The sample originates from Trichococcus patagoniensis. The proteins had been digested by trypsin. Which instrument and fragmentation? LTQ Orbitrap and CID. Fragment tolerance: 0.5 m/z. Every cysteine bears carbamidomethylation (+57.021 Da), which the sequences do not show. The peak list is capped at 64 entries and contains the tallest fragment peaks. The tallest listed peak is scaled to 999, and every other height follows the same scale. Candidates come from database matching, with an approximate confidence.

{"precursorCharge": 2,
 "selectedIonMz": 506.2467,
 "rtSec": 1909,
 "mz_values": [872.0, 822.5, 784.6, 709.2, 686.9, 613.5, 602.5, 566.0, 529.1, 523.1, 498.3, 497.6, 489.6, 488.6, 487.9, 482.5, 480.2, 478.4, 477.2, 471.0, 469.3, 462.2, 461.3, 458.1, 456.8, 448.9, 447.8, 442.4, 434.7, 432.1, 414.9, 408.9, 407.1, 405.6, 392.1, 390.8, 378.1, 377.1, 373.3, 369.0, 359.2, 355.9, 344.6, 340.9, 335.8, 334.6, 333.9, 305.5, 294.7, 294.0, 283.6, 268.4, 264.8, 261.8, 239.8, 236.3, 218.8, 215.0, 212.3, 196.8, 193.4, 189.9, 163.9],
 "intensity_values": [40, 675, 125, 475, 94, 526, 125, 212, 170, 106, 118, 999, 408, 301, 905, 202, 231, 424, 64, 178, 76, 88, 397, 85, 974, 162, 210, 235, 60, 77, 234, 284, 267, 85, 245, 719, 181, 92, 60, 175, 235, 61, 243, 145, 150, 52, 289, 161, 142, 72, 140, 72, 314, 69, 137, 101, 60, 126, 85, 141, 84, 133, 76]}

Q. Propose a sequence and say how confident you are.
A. [+42.0106]-M[+15.9949]ISVNDFK [fairly confident]

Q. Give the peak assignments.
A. [(294.0, "y2"), (408.9, "y3"), (523.1, "y4"), (709.2, "y6"), (822.5, "y7"), (189.9, "b1"), (392.1, "y3-NH3"), (497.6, "prec-H2O++")]

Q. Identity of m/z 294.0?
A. m/z 294.0 is identified as y2, representing the last 2 residues (FK), charge 1+.

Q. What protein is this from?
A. Elongation factor P (efp, A0A2T5IKH2), residues 1 to 8.

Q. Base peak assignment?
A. It is prec-H2O++ at m/z 497.6: the whole peptide after loss of water.

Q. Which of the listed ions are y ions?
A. y2, y3, y4, y6 and y7.